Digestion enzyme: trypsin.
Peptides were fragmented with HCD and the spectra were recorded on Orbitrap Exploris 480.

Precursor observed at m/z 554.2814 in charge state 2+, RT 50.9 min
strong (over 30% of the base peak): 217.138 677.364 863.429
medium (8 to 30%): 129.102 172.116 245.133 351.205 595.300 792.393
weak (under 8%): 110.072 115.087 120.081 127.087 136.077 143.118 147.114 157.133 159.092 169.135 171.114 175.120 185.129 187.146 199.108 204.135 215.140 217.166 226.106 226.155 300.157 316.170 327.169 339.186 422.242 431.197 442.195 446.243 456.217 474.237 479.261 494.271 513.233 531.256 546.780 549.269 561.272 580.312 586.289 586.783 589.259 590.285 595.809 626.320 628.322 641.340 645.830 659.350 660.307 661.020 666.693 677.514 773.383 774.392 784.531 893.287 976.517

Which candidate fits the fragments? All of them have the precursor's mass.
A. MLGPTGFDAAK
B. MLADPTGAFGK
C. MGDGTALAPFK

B
Matches (b and y ions) = 4 for A, 14 for B and 2 for C.

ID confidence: very strong, 99%
Identified fragments: {"147.114": "y1+", "204.135": "y2+", "351.205": "y3+", "422.242": "y4+", "479.261": "y5+", "580.312": "y6+", "677.364": "y7+", "339.186": "y7++", "792.393": "y8+", "863.429": "y9+", "976.517": "y10+", "245.133": "b2+", "316.170": "b3+", "431.197": "b4+", "129.102": "y1-H2O+", "659.350": "y7-H2O+", "217.138": "a2+", "157.133": "internal-LA-CO", "171.114": "internal-PT-CO", "185.129": "internal-LA", "199.108": "internal-PT", "300.157": "internal-LAD", "327.169": "internal-PTGA", "474.237": "internal-PTGAF", "531.256": "internal-PTGAFG", "120.081": "immonium F"}